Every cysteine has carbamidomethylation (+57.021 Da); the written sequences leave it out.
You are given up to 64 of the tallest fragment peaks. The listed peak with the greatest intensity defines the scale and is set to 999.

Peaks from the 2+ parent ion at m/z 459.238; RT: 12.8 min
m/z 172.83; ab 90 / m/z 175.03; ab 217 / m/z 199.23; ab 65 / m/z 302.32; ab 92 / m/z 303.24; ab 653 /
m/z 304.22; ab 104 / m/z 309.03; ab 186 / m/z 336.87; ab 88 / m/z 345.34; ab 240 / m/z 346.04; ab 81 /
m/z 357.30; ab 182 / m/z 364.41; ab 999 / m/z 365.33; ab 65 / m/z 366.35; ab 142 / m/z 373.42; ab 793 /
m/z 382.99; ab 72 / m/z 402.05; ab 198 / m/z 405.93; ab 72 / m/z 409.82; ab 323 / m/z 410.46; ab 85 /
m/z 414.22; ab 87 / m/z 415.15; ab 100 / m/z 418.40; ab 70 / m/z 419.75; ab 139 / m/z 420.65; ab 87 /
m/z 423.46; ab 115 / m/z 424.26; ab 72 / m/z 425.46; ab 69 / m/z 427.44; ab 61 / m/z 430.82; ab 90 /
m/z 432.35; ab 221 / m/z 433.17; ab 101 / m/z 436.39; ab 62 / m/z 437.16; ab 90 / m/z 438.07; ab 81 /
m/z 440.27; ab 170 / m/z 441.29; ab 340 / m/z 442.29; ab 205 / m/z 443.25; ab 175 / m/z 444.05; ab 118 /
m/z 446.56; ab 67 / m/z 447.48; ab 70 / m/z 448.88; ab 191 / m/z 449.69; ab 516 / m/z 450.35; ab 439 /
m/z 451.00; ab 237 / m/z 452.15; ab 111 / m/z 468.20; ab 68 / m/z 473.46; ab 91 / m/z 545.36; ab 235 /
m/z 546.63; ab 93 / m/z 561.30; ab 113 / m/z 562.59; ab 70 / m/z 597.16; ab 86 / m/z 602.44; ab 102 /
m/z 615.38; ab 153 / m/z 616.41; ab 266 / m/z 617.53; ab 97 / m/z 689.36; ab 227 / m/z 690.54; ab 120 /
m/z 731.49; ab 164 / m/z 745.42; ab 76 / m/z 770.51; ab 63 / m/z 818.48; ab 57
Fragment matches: 175.03 y1; 303.24 y2; 432.35 y3; 545.36 y4; 616.41 y5; 745.42 y6; 373.42 y6(2+); 430.82 y7(2+); 302.32 b3; 615.38 b6; 364.41 y6-H2O(2+); 468.20 b5-H2O; 450.35 parent-H2O(2+); 617.53 y5 13C
Peptide: GDEALEKR
P(correct): 99%
Modified residues: none
Elemental formula: C37H64N12O15
From protein: Phosphoserine aminotransferase (Psat1, Q99K85)
Protein positions: 312-319
Taxon: Mus musculus
Order not shown by the fragments: none

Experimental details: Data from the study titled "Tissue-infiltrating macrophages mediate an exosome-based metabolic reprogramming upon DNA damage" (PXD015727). The origin of the sample is Mus musculus. Conditions of this sample: run type: fraction series; material: bone marrow-derived macrophage conditioned medium; medium: serum-free medium; time: 24 hours culture; extract: SDS-PAGE gel slices, in-gel trypsin digest. The protease used was trypsin. Which instrument? LTQ Orbitrap. Expect fragment mass errors of up to 0.5 m/z.